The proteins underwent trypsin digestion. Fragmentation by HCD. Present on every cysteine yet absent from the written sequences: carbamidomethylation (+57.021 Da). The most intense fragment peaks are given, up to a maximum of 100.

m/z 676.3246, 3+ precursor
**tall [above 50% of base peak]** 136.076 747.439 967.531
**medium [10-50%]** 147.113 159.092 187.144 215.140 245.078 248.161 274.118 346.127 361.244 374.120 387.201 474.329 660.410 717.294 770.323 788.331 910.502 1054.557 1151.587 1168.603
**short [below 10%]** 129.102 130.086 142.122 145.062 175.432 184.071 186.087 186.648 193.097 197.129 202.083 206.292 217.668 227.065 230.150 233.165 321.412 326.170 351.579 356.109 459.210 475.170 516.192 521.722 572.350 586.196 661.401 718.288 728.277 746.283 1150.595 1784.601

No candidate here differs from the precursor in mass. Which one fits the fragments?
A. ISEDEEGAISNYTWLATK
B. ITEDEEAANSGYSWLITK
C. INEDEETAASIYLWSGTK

B = ITEDEEAANSGYSWLITK.

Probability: 99%
Marked peaks: 747.44 y6, 136.08 immonium Y, 967.53 y8, 248.16 y2, 361.24 y3, 187.14 a2, 1054.56 y9, 910.50 y7, 474.33 y4, 660.41 y5, 374.12 int EDE, 788.33 b7, 159.09 immonium W, 215.14 b2, 717.29 b6, 1151.59 y10-17, 147.11 y1, 387.20 int SWL, 346.13 int TED, 1168.60 y10, 274.12 int SW, 245.08 int ED, 770.32 b7-18, 197.13 b2-18, 475.17 int TEDE, 186.09 int AN, 1150.60 y10-18, 459.21 b4, 202.08 int NS, 129.10 y1-18, 326.17 b3-18, 356.11 int EDE-18, 230.15 y2-18, 227.07 int ED-18, 184.07 int NS-18, 130.09 y1-17, 145.06 int SG